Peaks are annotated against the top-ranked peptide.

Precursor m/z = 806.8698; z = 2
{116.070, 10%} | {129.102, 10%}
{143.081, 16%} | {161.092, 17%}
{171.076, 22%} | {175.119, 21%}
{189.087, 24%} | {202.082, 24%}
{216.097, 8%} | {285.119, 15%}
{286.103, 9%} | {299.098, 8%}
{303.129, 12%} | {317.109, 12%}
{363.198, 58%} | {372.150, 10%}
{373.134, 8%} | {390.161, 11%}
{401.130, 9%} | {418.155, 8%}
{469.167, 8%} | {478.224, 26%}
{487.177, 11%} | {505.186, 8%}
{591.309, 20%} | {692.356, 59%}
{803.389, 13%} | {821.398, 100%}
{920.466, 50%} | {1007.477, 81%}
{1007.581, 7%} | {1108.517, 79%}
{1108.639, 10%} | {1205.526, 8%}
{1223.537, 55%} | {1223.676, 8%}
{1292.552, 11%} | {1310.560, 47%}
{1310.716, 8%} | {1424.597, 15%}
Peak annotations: 161.092 a2, 171.076 b2-H2O, 175.119 y1, 189.087 b2, 202.082 int NS, 216.097 int TN, 285.119 b3-H2O, 286.103 b3-NH3, 299.098 int NSD-H2O, 303.129 b3, 317.109 int NSD, 363.198 y3, 372.150 b4-H2O, 373.134 b4-NH3, 390.161 b4, 418.155 int TNSD, 478.224 y4, 487.177 b5-H2O, 505.186 b5, 591.309 y5, 692.356 y6, 803.389 y7-H2O, 821.398 y7, 920.466 y8
Peptide call: STNSDTSVETLN(+0.98)STR
Estimated confidence: almost certain
Formula: C62H105N19O31 | Intensity explained: 59% | Bond coverage: 11 of 14 | Source protein: Rho GTPase-activating protein 15 (ARHGAP15, Q53QZ3) | Position in protein: 4-18 | Species: Homo sapiens | Measured neutral mass: 1611.725 Da

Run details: Source species: Homo sapiens. Recorded for this sample: clinical group: histologically normal; time: adult; material: CD8+ T cells; extract: basic reversed-phase peptide fractionation; method: basic reversed-phase fractionation, LTQ Orbitrap Elite; fraction: 13. Cleaved with trypsin. MS/MS fragmentation: HCD.